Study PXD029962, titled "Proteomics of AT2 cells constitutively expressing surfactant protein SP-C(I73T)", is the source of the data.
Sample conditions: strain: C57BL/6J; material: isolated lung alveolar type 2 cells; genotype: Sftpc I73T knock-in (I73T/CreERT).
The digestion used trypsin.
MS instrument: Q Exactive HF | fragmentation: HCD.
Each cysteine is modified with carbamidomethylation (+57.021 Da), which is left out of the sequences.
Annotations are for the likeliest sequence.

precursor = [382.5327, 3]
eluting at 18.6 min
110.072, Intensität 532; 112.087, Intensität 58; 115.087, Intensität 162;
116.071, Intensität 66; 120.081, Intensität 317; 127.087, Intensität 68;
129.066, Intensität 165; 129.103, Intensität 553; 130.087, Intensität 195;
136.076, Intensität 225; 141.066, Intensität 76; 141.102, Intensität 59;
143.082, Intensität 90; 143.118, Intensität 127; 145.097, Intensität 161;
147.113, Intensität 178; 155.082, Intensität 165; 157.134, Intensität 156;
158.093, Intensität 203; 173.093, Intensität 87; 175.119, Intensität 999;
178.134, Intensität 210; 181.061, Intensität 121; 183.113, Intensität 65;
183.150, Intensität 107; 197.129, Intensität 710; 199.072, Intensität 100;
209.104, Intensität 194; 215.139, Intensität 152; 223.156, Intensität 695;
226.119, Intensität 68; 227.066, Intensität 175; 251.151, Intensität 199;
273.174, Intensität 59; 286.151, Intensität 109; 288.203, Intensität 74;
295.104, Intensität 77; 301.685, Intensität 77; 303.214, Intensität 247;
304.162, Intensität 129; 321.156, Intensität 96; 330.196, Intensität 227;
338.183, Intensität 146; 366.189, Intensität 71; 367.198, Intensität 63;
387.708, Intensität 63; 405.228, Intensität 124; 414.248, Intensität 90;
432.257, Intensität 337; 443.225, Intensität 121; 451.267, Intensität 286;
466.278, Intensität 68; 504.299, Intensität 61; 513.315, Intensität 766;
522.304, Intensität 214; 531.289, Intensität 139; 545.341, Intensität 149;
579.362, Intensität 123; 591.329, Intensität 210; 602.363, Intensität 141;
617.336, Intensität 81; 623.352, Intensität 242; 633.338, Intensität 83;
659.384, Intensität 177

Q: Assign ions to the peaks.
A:
147.113 → y1
303.214 → y2
432.257 → y3
545.341 → y4
273.174 → y4^2
602.363 → y5
301.685 → y5^2
659.384 → y6
330.196 → y6^2
387.708 → y7^2
129.103 → y1-H2O
130.087 → y1-NH3
414.248 → y3-H2O
443.225 → y8-H2O^2
215.139 → a2
112.087 → immonium R-NH3

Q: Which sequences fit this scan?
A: ELEDGGLERK - almost certain, 99%

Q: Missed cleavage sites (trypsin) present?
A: Missed after R9; count 1.

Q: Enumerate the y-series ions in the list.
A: y1, y2, y3, y4, y5, y6 and y7.